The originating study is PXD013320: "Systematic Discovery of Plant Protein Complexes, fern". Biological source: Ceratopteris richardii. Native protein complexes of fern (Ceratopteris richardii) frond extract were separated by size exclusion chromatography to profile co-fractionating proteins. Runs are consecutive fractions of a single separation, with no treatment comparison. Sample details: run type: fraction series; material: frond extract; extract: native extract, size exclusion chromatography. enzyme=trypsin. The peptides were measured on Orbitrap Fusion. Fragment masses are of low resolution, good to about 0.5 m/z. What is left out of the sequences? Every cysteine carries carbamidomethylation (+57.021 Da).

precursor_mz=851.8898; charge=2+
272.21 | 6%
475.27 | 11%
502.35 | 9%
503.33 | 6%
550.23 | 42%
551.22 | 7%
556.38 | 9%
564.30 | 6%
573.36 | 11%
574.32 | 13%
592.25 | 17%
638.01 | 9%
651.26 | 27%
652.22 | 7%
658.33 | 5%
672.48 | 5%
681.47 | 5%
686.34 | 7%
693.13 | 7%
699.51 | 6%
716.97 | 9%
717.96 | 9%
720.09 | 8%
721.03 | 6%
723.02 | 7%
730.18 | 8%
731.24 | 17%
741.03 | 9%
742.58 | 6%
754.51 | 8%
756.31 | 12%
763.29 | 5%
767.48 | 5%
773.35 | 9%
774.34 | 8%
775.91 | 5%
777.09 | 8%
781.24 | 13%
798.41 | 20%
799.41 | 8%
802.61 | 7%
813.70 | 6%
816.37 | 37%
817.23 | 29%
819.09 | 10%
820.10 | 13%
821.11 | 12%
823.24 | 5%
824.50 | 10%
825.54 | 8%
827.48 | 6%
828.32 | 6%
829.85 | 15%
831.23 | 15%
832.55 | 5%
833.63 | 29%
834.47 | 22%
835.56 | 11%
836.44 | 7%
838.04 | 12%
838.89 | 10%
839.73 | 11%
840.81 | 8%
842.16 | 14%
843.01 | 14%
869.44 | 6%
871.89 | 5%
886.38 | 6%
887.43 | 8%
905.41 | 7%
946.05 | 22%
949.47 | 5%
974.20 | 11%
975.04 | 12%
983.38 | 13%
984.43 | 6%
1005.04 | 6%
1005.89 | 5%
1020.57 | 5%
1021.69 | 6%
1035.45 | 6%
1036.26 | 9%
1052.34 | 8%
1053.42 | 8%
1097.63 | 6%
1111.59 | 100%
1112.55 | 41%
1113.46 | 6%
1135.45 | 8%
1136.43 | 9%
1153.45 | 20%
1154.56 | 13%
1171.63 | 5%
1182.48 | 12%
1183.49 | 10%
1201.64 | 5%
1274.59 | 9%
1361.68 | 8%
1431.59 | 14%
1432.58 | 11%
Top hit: EDYLAQNAFTPYDR, very strong
Mods: none; Formula: C76H107N19O26; Error: +0.9 ppm; Share of listed intensity explained: 41%; Protein: V-type proton ATPase catalytic subunit A (KP509_37G042600, A0A8T2Q8K7); Protein's organism: Ceratopteris richardii; Observed mass: 1701.765 Da; Order taken from the database: E1-L4, P11-R14
Assigned peaks: 272.21 [y2-H2O]; 550.23 [y4]; 551.22 [y4 M+1]; 556.38 [y9^2]; 564.30 [a5]; 574.32 [b5-H2O]; 592.25 [b5]; 651.26 [y5]; 652.22 [y5 M+1]; 798.41 [y6]; 799.41 [y6 M+1]; 816.37 [b7-H2O]; 869.44 [y7]; 887.43 [b8-H2O]; 905.41 [b8]; 983.38 [y8]; 984.43 [y8 M+1]; 1035.45 [b9-NH3]; 1052.34 [b9]; 1111.59 [y9]; 1112.55 [y9 M+1]; 1135.45 [b10-H2O]; 1136.43 [b10-NH3]; 1153.45 [b10]; 1154.56 [b10 M+1]; 1182.48 [y10]; 1183.49 [y10 M+1]